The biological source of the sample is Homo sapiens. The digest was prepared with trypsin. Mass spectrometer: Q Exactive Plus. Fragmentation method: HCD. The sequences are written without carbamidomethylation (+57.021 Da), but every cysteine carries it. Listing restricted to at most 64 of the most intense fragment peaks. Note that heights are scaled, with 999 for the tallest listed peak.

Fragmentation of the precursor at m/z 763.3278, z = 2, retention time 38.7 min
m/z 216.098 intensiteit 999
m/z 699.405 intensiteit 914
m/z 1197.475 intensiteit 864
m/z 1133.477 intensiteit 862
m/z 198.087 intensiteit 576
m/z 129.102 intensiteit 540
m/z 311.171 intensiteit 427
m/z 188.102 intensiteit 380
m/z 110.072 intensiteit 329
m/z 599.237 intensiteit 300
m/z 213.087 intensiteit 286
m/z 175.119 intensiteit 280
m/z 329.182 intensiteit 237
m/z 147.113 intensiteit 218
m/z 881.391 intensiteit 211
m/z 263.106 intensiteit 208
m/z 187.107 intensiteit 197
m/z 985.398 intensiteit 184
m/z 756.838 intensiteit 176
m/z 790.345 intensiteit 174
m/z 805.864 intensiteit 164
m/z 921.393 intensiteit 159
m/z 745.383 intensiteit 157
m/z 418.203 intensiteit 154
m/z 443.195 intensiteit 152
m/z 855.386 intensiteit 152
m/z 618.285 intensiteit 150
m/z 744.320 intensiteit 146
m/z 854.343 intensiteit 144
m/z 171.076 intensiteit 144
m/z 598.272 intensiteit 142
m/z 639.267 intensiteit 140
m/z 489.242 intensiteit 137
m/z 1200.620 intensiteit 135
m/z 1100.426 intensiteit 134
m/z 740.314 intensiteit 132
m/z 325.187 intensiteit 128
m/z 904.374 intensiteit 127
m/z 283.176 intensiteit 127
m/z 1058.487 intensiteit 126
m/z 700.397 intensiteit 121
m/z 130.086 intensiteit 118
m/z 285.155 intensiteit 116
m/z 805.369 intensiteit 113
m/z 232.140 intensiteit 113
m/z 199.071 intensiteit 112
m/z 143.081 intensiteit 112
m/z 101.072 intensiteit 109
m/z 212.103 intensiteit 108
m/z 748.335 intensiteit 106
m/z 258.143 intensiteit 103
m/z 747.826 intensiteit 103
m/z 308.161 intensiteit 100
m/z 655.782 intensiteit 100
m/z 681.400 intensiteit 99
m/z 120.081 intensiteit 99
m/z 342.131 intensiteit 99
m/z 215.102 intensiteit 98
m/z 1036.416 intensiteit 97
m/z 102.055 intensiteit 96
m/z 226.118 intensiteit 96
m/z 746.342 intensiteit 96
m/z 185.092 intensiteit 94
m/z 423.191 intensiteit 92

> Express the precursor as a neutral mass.
1524.641 Da, from (m/z − 1.00728) × 2.

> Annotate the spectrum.
216.098 (b2) | 1197.475 (y10) | 1133.477 (y10-CH4SO) | 198.087 (b2-H2O) | 129.102 (y1-H2O) | 311.171 (b3-H2O) | 188.102 (a2) | 599.237 (y10++) | 329.182 (b3) | 147.113 (y1) | 985.398 (y8) | 921.393 (y8-CH4SO) | 639.267 (y5) | 1100.426 (y9) | 740.314 (y6) | 130.086 (y1-NH3) | 199.071 (b2-NH3) | 258.143 (y2-H2O) | 655.782 (y11++) | 102.055 (imm E) | 423.191 (y3)

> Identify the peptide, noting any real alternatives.
  NTLPDMNTSEM[Oxidation]EK | near certain

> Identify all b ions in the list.
b2 and b3.

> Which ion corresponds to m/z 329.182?
Peak m/z 329.182 -> b3: the first 3 residues (NTL), charge 1+.

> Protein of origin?
TBC1 domain family member 4 (TBC1D4, O60343), residues 1146 to 1158.